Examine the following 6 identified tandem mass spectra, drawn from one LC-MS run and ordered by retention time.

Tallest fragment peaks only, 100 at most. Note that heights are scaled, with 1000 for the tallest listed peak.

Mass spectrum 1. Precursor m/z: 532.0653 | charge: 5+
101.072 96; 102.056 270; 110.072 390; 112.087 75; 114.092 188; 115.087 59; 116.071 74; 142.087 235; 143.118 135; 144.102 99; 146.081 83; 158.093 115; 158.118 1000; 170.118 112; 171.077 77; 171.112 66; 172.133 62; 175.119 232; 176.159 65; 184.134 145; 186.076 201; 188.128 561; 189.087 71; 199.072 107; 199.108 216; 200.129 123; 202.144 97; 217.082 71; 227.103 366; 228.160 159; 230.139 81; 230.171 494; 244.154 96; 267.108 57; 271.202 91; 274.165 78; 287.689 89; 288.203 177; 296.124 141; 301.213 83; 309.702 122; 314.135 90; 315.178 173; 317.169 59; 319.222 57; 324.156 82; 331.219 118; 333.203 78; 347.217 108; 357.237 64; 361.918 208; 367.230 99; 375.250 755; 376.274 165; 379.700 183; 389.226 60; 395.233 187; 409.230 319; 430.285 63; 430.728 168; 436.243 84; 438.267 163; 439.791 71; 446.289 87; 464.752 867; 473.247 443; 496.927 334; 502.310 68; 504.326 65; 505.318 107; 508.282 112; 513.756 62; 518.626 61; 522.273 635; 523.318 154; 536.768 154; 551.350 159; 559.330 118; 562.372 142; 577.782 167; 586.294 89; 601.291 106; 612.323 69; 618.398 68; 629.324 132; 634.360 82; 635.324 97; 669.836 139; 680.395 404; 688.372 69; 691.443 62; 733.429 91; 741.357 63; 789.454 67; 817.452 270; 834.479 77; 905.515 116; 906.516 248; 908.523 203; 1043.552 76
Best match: [TMT6plex]-HALEHPEPESEQN[Deamidated]GLERPGSGR, probability 0.85
Matched peaks:
ion	m/z
y1	175.12
y5	473.25
y6²⁺	315.18
y7²⁺	379.70
y8²⁺	436.24
y9²⁺	464.75
y11²⁺	586.29
b1	367.23
b2	438.27
b3	551.35
b4	680.40
b5	817.45
b5²⁺	409.23
b7	1043.55
b7²⁺	522.27
b9²⁺	635.32
y1-NH3	158.09
y6-NH3	612.32
y10-NH3²⁺	513.76
y11-NH3²⁺	577.78
b10-H2O²⁺	669.84
a5	789.45
internal PES-H2O	296.12
internal PES	314.14
internal PEP	324.16
Imm-Q	101.07
Imm-E	102.06
Imm-H	110.07
Imm-R-NH3	112.09
cleaved tag	230.17

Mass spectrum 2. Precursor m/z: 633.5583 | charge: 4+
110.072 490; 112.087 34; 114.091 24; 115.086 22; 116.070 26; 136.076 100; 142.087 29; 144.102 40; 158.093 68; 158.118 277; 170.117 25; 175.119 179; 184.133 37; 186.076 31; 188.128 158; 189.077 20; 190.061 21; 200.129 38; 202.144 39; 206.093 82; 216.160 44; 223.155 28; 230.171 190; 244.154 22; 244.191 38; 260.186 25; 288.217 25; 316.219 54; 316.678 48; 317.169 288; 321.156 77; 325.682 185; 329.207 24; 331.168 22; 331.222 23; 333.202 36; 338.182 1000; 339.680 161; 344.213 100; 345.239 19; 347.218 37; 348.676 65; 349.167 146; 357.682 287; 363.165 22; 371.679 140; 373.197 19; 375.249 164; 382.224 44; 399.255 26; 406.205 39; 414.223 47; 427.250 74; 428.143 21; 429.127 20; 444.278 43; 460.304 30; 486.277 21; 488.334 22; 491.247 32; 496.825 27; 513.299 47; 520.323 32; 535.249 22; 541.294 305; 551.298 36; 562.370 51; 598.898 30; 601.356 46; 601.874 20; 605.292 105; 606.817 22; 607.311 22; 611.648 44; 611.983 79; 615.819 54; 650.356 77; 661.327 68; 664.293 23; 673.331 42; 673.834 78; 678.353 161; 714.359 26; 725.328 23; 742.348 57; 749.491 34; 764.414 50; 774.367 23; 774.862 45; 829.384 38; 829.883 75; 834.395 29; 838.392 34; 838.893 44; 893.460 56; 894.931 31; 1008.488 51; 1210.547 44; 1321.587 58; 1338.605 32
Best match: [TMT6plex]-NM[Oxidation]NHIQSDN[Deamidated]EYK[TMT6plex]QDYR at M+1, probability 0.90
Matched peaks:
ion	m/z
y1	175.12
y2	338.18
y6²⁺	551.30
y7²⁺	615.82
y8²⁺	673.33
y10²⁺	774.37
y11²⁺	838.39
y12²⁺	894.93
b1	344.21
b2	491.25
b3	605.29
b4	742.35
b4²⁺	371.68
y1-NH3	158.09
y2-NH3	321.16
y7-H2O²⁺	606.82
y7-NH3²⁺	607.31
y11-H2O²⁺	829.38
y11-NH3²⁺	829.88
b2-CH4SO	427.25
b3-CH4SO	541.29
b4-CH4SO	678.35
b4-NH3	725.33
b4-NH3²⁺	363.17
a1	316.22
a4	714.36
internal YK[TMT6plex]QD	764.41
Imm-H	110.07
Imm-R-NH3	112.09
Imm-Y	136.08
cleaved tag	230.17
y8²⁺+i	673.83
y10²⁺+i	774.86
y11²⁺+i	838.89

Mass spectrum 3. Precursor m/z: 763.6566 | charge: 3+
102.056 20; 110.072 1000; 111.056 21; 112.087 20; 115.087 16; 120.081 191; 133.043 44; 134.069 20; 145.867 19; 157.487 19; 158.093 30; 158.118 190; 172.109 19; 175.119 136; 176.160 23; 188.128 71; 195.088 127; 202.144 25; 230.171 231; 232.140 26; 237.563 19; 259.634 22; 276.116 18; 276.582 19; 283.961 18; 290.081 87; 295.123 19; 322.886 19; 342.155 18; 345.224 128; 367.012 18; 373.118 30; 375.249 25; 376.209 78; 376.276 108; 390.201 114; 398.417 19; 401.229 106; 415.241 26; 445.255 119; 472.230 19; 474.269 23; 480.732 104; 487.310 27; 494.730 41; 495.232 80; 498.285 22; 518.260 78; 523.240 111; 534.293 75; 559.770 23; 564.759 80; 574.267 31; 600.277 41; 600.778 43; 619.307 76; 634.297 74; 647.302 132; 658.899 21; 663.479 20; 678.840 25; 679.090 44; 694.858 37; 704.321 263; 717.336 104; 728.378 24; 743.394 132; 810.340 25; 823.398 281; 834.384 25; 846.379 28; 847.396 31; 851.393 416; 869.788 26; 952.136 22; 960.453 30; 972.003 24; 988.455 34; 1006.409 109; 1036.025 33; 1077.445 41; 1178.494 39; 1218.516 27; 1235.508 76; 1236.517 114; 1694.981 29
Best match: [TMT6plex]-C[Carbamidomethyl]QEGFHGTAC[Carbamidomethyl]EM[Oxidation]C[Carbamidomethyl]ELGR at M+2, probability 0.99
Matched peaks:
ion	m/z
y1	175.12
y2	232.14
y3	345.22
y4	474.27
y5	634.30
b1	390.20
b2	518.26
b3	647.30
b4	704.32
b5	851.39
b6	988.46
b6²⁺	494.73
b7²⁺	523.24
y1-NH3	158.09
y6-CH4SO	717.34
y7-CH4SO	846.38
y8-CH4SO	1006.41
y9-CH4SO	1077.45
y10-CH4SO	1178.49
y11-CH4SO	1235.51
b8-H2O²⁺	564.76
b9-H2O²⁺	600.28
a3	619.31
a5	823.40
a6	960.45
internal HG	195.09
internal C[Carbamidomethyl]E	290.08
internal GFH	342.16
Imm-E	102.06
Imm-H	110.07
Imm-R-NH3	112.09
Imm-F	120.08
Imm-C(cam)	133.04
cleaved tag	230.17
b6²⁺+i	495.23
b9-H2O²⁺+i	600.78
y11-CH4SO+i	1236.52

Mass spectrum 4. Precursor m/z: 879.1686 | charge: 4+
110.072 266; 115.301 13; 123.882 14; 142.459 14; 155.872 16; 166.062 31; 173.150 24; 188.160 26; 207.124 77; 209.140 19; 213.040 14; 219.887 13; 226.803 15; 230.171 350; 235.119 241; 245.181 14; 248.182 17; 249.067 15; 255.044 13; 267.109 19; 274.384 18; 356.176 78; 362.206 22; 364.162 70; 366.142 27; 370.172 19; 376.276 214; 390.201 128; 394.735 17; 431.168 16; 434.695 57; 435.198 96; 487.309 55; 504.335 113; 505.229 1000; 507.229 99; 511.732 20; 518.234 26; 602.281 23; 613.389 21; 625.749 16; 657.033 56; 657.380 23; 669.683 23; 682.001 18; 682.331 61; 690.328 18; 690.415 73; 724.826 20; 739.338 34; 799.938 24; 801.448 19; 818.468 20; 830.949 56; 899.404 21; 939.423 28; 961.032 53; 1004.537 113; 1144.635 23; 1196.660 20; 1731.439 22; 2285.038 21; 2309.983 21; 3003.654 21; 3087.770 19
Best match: [TMT6plex]-C[Carbamidomethyl]DPHEATC[Carbamidomethyl]YDDGK[TMT6plex]TYHVGEQWQK[TMT6plex] at M+2, probability 0.90
Matched peaks:
ion	m/z
y1	376.28
y2	504.34
y3	690.42
y4	818.47
y6	1004.54
b1	390.20
b2	505.23
b3	602.28
b4	739.34
b4²⁺	370.17
b5²⁺	434.70
b6	939.42
y2-NH3	487.31
y4-NH3	801.45
b7-H2O²⁺	511.73
a1	362.21
internal PH-CO	207.12
internal PH	235.12
internal HE	267.11
internal PHE	364.16
internal PHEA	435.20
Imm-H	110.07
cleaved tag	230.17

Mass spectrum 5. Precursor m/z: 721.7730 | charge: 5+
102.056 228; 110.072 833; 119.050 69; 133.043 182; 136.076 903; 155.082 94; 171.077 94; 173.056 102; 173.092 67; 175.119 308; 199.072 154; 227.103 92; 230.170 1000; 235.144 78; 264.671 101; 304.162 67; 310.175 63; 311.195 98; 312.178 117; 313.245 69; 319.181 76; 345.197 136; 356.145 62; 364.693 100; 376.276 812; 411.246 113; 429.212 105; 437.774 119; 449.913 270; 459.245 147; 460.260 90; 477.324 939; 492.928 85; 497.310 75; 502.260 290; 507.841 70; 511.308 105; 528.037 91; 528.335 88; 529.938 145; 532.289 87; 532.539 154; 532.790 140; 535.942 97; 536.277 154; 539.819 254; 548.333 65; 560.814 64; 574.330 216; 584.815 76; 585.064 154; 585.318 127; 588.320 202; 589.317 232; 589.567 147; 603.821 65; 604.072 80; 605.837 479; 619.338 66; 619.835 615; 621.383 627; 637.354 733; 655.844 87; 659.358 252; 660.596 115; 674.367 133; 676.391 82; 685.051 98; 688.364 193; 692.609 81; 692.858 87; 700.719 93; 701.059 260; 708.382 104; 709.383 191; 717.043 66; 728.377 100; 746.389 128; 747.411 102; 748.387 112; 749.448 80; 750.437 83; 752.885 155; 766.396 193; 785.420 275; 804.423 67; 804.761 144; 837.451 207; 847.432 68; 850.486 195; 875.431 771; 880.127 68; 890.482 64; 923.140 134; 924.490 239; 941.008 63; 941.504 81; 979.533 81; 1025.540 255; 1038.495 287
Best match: [TMT6plex]-DK[TMT6plex]ATFGC[Carbamidomethyl]HETYK[TMT6plex]LDGPEEAEC[Carbamidomethyl]TK[TMT6plex] at M+2, probability 0.99
Matched peaks:
ion	m/z
y1	376.28
y2	477.32
y3	637.35
y3²⁺	319.18
y4	766.40
b1	345.20
b4²⁺	437.77
b5²⁺	511.31
b6²⁺	539.82
b7²⁺	619.84
b8²⁺	688.36
b8³⁺	459.25
b9²⁺	752.89
b9³⁺	502.26
b10³⁺	535.94
b12³⁺	709.38
b14³⁺	785.42
b15³⁺	804.42
y3-H2O	619.34
y3-H2O²⁺	310.18
y4-H2O	748.39
internal PEE	356.15
Imm-E	102.06
Imm-H	110.07
Imm-C(cam)	133.04
Imm-Y	136.08
cleaved tag	230.17
b10³⁺+i	536.28
b15³⁺+i	804.76

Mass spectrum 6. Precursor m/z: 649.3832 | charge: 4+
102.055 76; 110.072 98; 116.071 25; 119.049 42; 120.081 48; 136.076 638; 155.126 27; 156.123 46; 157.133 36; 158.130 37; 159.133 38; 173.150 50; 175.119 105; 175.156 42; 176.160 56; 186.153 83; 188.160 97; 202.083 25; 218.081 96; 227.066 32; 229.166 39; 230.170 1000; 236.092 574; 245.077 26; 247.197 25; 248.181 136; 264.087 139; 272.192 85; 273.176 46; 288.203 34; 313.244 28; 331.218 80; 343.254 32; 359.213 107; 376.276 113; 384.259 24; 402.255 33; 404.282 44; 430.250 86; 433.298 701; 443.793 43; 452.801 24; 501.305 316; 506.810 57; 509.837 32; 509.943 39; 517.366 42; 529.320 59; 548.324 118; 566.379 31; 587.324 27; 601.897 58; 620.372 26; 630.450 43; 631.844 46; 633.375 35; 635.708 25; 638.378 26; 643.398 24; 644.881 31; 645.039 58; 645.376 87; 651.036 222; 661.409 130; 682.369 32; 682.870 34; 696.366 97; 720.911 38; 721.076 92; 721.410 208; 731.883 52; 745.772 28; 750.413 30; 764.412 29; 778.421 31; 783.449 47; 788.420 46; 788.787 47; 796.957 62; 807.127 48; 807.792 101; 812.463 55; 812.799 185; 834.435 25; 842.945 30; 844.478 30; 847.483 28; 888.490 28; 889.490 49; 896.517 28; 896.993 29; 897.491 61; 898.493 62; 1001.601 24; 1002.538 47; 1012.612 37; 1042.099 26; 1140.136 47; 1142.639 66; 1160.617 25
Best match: [TMT6plex]-EAVK[TMT6plex]DC[Carbamidomethyl]TEALK[TMT6plex]LDGK[TMT6plex] at M+1, probability 0.99
Matched peaks:
ion	m/z
y1	376.28
y2	433.30
y3	548.32
y4	661.41
y5²⁺	509.84
y6²⁺	566.38
y7²⁺	601.90
y10²⁺	796.96
y14³⁺	745.77
b1	359.21
b2	430.25
b3	529.32
b4²⁺	443.79
b5	1001.60
b5²⁺	501.31
b7²⁺	631.84
b8²⁺	696.37
b9²⁺	731.88
b10²⁺	788.42
b11³⁺	645.04
b13³⁺	721.08
y4-H2O	643.40
a1	331.22
a2	402.26
precursor-NH3⁴⁺	644.88
Imm-E	102.06
cleaved tag	230.17
b11³⁺+i	645.38
b13³⁺+i	721.41

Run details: Origin (species): Mus musculus. Experimental condition: strain: C57BL/6 background; material: tibialis anterior muscle; health: mixed: healthy and Duchenne muscular dystrophy models; time: 16 weeks of age; multiplexed genotypes: wild type, mdx, mdx52 (3 mice each); fraction: IEF fraction 65. Proteins were subjected to digestion with trypsin. Tandem mass spectra were obtained on Q Exactive by means of HCD fragmentation.